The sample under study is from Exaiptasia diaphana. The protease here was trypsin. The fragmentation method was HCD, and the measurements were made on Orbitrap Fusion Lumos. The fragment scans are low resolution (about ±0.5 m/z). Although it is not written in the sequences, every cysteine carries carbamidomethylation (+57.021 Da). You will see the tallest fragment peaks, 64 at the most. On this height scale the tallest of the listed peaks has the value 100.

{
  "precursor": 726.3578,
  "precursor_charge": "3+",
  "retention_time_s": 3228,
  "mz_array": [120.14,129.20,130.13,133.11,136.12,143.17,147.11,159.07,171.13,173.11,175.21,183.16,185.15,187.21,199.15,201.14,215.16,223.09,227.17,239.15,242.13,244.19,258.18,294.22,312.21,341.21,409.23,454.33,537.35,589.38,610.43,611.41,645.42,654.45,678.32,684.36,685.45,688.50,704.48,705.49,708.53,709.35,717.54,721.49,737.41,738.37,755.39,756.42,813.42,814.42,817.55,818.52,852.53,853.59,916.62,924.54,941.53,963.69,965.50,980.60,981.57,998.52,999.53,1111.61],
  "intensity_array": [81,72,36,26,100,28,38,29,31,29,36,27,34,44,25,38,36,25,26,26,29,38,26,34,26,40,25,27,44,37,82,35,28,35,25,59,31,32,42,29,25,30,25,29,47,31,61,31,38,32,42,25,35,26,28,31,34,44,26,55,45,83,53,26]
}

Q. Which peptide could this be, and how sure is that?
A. {"THTQDATPLTLGQEFGAYAR": "confident, 99%"}

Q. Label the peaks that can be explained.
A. 136.12 (imm. Y); 998.52 (y9); 120.14 (imm. F); 755.39 (b7); 684.36 (y6); 999.53 (y9 iso1); 737.41 (b7-H2O); 537.35 (y5); 813.42 (y7); 175.21 (y1); 654.45 (b6 or y12-H2O^2+); 852.53 (b8); 941.53 (y8); 685.45 (y6 iso1); 756.42 (b7 iso1); 239.15 (b2); 965.50 (b9); 1111.61 (y10); 312.21 (a3); 409.23 (y3)

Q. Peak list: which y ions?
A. y1, y3, y5, y6, y7, y8, y9 and y10.